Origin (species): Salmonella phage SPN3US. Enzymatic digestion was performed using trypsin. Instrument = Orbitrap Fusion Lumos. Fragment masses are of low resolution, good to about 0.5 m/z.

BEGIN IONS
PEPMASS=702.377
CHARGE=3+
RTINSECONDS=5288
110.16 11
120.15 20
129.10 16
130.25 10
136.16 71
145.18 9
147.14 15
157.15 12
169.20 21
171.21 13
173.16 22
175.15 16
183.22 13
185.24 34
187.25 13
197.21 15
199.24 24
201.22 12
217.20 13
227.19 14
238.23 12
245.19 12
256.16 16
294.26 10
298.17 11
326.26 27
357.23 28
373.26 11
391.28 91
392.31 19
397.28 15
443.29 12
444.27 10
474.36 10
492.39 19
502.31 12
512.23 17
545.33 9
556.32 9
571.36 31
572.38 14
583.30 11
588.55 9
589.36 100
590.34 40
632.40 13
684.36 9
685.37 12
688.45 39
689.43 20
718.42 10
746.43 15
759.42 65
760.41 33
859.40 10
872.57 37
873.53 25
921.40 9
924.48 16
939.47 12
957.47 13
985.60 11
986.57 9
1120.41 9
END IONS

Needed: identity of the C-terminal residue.
That is lysine (K).

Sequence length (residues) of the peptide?
20 amino acid residues.

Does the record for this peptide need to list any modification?
No, there is none to report.

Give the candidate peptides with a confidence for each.
1. ATTTPVEADAYLIAVPTPFK: high, 99%

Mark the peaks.
120.15 → immonium F
129.10 → y1-H2O
136.16 → immonium Y
145.18 → a2
147.14 → y1
173.16 → b2
256.16 → b3-H2O
294.26 → y2
357.23 → b4-H2O
373.26 → y3-H2O
391.28 → y3
392.31 → y3+i
474.36 → y4-H2O
492.39 → y4
571.36 → b6
589.36 → y5
590.34 → y5+i
688.45 → y6
689.43 → y6+i
759.42 → y7
760.41 → y7+i
872.57 → y8
873.53 → y8+i
939.47 → b10-H2O
957.47 → b10
985.60 → y9

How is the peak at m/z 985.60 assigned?
m/z 985.60 is due to y9, that is, the last 9 residues (LIAVPTPFK), charge 1+.

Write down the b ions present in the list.
b2, b6 and b10.

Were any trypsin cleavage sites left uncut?
Zero.